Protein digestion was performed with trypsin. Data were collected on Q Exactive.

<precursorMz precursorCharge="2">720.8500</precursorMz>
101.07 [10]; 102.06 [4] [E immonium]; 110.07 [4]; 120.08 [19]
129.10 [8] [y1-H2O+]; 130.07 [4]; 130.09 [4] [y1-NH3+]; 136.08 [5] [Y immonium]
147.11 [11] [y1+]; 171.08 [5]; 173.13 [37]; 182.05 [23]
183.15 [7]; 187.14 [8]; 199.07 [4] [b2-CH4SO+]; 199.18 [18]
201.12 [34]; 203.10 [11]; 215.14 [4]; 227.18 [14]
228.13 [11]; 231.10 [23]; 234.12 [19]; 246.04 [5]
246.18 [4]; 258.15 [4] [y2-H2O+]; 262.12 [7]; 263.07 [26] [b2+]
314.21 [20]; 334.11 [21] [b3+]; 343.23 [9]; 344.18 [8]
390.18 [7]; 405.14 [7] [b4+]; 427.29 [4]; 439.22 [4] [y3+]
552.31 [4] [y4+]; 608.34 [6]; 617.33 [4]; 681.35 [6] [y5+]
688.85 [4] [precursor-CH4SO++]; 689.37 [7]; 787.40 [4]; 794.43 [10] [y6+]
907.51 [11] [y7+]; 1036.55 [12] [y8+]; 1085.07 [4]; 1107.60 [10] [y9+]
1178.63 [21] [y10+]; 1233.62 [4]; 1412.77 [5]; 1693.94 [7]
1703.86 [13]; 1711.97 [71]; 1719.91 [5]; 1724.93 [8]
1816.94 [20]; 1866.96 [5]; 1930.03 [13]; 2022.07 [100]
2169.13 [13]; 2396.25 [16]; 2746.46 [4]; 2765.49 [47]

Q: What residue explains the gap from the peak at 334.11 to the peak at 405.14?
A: Observed 71.03, residue mass 71.04, matched to alanine (A).

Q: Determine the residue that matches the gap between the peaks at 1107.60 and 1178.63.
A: The interval measures 71.03 and matches alanine (A), residue mass 71.04.

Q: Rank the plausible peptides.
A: DM[+15.9949]AAEIIELYEK
Confidence in the match: firm
Next best: nothing close

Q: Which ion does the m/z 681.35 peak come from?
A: Identity of m/z 681.35: y5+ - the last 5 residues (ELYEK), charge 1+.

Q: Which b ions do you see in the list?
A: b2, b3 and b4.

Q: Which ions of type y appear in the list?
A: y1, y3, y4, y5, y6, y7, y8, y9 and y10.